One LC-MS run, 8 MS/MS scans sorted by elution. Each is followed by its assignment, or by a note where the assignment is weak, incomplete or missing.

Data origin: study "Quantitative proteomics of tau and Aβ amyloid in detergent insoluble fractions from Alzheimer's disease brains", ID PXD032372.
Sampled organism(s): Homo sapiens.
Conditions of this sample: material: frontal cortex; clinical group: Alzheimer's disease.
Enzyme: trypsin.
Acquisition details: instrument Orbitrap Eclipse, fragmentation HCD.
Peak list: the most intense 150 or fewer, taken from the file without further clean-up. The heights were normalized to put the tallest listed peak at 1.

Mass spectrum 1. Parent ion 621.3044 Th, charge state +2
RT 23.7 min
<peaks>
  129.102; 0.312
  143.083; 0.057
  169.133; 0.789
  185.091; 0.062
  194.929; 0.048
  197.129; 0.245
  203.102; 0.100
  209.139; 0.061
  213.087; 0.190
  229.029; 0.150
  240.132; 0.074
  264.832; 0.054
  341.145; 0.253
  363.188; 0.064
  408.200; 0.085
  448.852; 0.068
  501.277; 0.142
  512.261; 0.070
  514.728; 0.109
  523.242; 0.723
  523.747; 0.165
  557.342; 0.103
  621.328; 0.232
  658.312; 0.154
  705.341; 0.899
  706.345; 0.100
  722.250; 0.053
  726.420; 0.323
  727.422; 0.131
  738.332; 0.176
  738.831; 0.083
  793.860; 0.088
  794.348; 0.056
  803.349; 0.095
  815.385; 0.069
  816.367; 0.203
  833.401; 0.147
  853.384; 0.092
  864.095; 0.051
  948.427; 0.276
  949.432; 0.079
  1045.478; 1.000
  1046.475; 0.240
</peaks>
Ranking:
1) PVPDQPSSASEK, probability 90%
Fragment assignments:
363.19,y3+
705.34,y7+
833.40,y8+
948.43,y9+
1045.48,y10+
523.24,y10++
197.13,b2+
129.10,y1-H2O+
815.39,y8-H2O+
816.37,y8-NH3+
408.20,y8-H2O++
514.73,y10-NH3++
169.13,a2+
185.09,internal PS
213.09,internal PD
341.15,internal PDQ
523.75,y10++ isotope
706.35,y7+ isotope
949.43,y9+ isotope
1046.48,y10+ isotope

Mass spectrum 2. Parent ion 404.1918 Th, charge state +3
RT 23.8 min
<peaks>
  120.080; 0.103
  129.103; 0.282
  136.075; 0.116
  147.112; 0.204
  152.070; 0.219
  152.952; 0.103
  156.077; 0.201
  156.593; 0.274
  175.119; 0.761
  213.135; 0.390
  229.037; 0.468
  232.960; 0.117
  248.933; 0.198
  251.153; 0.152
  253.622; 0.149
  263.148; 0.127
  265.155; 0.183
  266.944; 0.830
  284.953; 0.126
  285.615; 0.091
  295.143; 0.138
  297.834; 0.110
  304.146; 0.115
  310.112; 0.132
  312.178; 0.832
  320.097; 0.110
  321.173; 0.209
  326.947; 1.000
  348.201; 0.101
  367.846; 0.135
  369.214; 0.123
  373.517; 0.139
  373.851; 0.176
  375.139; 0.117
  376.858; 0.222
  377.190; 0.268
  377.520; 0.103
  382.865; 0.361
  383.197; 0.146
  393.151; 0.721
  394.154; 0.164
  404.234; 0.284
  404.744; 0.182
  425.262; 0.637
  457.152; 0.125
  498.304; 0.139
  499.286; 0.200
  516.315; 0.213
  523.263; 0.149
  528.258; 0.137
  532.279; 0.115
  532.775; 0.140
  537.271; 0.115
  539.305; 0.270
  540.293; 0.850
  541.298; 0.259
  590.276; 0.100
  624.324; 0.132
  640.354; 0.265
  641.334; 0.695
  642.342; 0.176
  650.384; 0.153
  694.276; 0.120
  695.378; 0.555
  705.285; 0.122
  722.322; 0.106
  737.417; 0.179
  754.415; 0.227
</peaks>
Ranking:
1) M(+15.99)GDHLTN(+0.98)LHR, probability 98%
Fragment assignments:
175.12,y1+
312.18,y2+
156.59,y2++
425.26,y3+
213.14,y3++
540.29,y4+
641.33,y5+
321.17,y5++
754.42,y6+
297.83,y7+++
320.10,b3+
457.15,b4+
285.62,b5++
523.26,y4-NH3+
393.15,b4-CH4SO+
310.11,internal GDH
394.15,b4-CH4SO+ isotope
541.30,y4+ isotope
642.34,y5+ isotope

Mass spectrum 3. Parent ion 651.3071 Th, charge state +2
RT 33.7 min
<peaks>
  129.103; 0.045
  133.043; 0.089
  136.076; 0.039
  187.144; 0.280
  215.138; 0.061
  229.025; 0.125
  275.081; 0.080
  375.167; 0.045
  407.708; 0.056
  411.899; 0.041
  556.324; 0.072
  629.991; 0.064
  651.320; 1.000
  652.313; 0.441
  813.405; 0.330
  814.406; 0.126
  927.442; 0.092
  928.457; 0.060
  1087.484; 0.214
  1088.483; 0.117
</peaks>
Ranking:
1) TIC(+57.02)NPC(+57.02)GPVQR, probability 90%
Fragment assignments:
556.32,y5+
813.41,y7+
927.44,y8+
1087.48,y9+
215.14,b2+
375.17,b3+
187.14,a2+
275.08,internal C(+57.02)N
133.04,imm. C(cam)
814.41,y7+ isotope
1088.48,y9+ isotope

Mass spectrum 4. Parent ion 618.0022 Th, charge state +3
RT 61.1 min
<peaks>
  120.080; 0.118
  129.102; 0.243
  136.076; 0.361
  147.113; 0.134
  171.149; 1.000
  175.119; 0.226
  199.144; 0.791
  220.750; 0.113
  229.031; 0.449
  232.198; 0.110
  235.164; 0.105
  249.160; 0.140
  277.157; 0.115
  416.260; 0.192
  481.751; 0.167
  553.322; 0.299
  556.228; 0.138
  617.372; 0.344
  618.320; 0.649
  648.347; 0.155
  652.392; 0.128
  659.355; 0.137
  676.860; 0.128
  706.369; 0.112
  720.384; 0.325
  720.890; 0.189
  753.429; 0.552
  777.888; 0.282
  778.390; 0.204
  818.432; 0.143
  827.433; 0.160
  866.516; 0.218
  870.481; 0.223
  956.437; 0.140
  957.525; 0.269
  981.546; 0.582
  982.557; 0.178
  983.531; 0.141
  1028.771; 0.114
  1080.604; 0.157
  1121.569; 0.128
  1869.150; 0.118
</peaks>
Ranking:
1) VVVDSGGGTVDLTVHQIR, probability 99%
Fragment assignments:
175.12,y1+
416.26,y3+
553.32,y4+
652.39,y5+
753.43,y6+
866.52,y7+
981.55,y8+
1080.60,y9+
648.35,y12++
676.86,y13++
720.38,y14++
777.89,y15++
827.43,y16++
199.14,b2+
818.43,y16-H2O++
171.15,a2+
720.89,y14++ isotope
778.39,y15++ isotope
982.56,y8+ isotope

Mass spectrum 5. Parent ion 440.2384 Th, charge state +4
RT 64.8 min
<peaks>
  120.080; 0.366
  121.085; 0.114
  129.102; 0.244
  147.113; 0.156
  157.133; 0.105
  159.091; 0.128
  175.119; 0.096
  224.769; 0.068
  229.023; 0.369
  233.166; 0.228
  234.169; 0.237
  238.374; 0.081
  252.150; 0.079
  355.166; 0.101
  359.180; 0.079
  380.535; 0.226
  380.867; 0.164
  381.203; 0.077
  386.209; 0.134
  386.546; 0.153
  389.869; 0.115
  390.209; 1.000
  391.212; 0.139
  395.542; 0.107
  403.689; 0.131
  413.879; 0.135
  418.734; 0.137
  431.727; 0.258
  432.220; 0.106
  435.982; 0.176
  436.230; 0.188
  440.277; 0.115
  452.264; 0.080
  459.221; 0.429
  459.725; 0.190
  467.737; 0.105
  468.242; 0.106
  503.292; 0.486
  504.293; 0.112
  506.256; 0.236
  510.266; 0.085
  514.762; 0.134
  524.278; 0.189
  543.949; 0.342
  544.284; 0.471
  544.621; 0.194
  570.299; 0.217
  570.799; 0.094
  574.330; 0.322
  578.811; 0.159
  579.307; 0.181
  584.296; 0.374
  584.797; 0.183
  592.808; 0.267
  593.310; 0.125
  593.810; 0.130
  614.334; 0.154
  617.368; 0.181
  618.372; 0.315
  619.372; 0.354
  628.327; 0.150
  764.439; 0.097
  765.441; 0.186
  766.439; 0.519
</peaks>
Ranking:
1) KLNQALLDLHALGSAR with a calcium ion in place of two protons (+37.947 Da) (unlocalised), probability 90%
Fragment assignments:
175.12,y1+
390.21,y4+
503.29,y5+
252.15,y5++
574.33,y6+
468.24,y13+++
506.26,y14+++
543.95,y15+++
467.74,b8++
524.28,b9++
592.81,b10++
395.54,b10+++
628.33,b11++
459.22,b8-NH3++
584.30,b10-NH3++
435.98,precursor-NH3++++
391.21,y4+ isotope
436.23,precursor-NH3++++ isotope
459.73,b8-NH3++ isotope
504.29,y5+ isotope
544.28,y15+++ isotope
544.62,y15+++ 2nd isotope
584.80,b10-NH3++ isotope
593.31,b10++ isotope
593.81,b10++ 2nd isotope

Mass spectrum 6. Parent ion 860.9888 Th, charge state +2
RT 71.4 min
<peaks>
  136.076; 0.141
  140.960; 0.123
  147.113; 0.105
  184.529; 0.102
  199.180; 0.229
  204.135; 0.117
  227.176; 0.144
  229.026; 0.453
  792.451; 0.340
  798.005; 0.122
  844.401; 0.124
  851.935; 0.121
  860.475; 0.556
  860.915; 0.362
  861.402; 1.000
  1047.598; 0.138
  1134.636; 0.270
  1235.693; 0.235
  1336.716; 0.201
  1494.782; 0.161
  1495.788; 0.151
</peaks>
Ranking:
1) ILSATTSK(+27.99)VSSTGLSLK, probability 40%
Fragment assignments:
147.11,y1+
792.45,y8+
1047.60,y10+
1134.64,y11+
1235.69,y12+
1336.72,y13+
1494.78,y15+
227.18,b2+
199.18,a2+
1495.79,y15+ isotope

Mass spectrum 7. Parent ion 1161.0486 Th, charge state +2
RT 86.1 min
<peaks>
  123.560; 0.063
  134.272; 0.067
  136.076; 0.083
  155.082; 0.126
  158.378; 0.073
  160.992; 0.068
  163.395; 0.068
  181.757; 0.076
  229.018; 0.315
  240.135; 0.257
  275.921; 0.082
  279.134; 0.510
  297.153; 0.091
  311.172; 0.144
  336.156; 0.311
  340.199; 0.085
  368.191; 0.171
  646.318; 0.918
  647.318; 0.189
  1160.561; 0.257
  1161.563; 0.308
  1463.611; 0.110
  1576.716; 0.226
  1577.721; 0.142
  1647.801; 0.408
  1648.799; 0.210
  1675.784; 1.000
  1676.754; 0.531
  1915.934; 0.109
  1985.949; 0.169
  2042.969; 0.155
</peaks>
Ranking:
1) YAASDSEPERDELLVPAAAGPY, probability 60%
Fragment assignments:
279.13,y2+
336.16,y3+
646.32,y7+
1576.72,b14+
1675.78,b15+
1985.95,b19+
2042.97,b20+
155.08,internal GP
240.14,internal PAA
297.15,internal AAGP
311.17,internal PAAA
368.19,internal PAAAG
136.08,imm. Y
647.32,y7+ isotope
1577.72,b14+ isotope

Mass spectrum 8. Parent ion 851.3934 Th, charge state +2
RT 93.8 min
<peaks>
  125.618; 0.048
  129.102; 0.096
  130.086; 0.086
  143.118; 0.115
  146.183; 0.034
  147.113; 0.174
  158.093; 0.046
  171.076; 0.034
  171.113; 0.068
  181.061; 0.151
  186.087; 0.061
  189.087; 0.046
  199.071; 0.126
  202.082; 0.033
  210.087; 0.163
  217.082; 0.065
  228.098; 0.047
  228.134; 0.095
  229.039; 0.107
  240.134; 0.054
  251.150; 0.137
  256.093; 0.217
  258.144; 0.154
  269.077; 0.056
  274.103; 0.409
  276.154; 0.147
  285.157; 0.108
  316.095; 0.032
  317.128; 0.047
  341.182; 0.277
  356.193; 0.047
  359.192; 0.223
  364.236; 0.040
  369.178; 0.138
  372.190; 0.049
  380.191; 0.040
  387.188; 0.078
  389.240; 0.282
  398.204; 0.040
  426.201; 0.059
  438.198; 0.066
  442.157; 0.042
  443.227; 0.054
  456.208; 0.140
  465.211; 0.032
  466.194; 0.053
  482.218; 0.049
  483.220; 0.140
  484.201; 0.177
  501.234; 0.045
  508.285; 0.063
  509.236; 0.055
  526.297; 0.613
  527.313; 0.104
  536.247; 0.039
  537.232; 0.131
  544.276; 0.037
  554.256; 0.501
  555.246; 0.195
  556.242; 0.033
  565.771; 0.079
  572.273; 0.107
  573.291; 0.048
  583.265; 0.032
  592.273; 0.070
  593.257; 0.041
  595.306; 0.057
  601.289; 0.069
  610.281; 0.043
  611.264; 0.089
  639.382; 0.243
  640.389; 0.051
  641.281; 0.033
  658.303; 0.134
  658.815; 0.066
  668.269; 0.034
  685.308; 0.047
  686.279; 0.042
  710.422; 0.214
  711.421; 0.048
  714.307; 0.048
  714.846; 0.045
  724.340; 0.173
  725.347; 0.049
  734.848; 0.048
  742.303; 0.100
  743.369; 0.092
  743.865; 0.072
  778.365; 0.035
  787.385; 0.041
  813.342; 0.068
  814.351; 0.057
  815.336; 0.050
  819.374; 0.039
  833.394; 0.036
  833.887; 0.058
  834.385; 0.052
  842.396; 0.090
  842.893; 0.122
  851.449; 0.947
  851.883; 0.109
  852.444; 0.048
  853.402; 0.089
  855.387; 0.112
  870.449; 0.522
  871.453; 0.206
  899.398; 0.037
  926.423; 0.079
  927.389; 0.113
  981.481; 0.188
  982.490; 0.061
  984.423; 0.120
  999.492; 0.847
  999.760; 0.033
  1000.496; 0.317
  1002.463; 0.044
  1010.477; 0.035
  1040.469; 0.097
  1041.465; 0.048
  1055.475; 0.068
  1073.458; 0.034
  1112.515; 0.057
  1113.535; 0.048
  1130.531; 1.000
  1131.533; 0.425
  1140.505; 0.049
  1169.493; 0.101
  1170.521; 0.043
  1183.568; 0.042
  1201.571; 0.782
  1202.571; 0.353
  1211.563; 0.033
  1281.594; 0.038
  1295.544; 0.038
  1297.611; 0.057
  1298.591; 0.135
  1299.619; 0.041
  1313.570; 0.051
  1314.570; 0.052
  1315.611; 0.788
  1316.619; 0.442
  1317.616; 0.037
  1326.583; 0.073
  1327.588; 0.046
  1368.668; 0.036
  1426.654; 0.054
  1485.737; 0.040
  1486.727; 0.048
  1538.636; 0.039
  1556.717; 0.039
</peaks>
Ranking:
1) ESGLNAMEC(+57.02)ALHLEK, probability 90%
Fragment assignments:
147.11,y1+
276.15,y2+
389.24,y3+
526.30,y4+
639.38,y5+
710.42,y6+
870.45,y7+
999.49,y8+
1130.53,y9+
565.77,y9++
1201.57,y10+
601.29,y10++
1315.61,y11+
714.85,y12++
743.37,y13++
217.08,b2+
274.10,b3+
387.19,b4+
501.23,b5+
572.27,b6+
1313.57,b12+
1426.65,b13+
129.10,y1-H2O+
130.09,y1-NH3+
258.14,y2-H2O+
508.29,y4-H2O+
981.48,y8-H2O+
1112.52,y9-H2O+
1183.57,y10-H2O+
1297.61,y11-H2O+
1298.59,y11-NH3+
734.85,y13-NH3++
778.37,y14-NH3++
199.07,b2-H2O+
256.09,b3-H2O+
369.18,b4-H2O+
483.22,b5-H2O+
484.20,b5-NH3+
554.26,b6-H2O+
555.25,b6-NH3+
686.28,b7-NH3+
1295.54,b12-H2O+
189.09,a2+
359.19,a4+
544.28,a6+
842.40,precursor-H2O++
842.89,precursor-NH3++
143.12,internal GL-CO
158.09,internal NA-CO
171.11,internal GL
186.09,internal NA
228.13,internal LN
251.15,internal LH
285.16,internal GLN
317.13,internal NAM
356.19,internal GLNA
364.24,internal LHL
372.19,internal SGLN
380.19,internal HLE
482.22,internal C(+57.02)ALH
640.39,y5+ isotope
711.42,y6+ isotope
743.87,y13++ isotope
871.45,y7+ isotope
982.49,y8-H2O+ isotope
1000.50,y8+ isotope
1131.53,y9+ isotope
1202.57,y10+ isotope
1314.57,b12+ isotope
1316.62,y11+ isotope
1317.62,y11+ 2nd isotope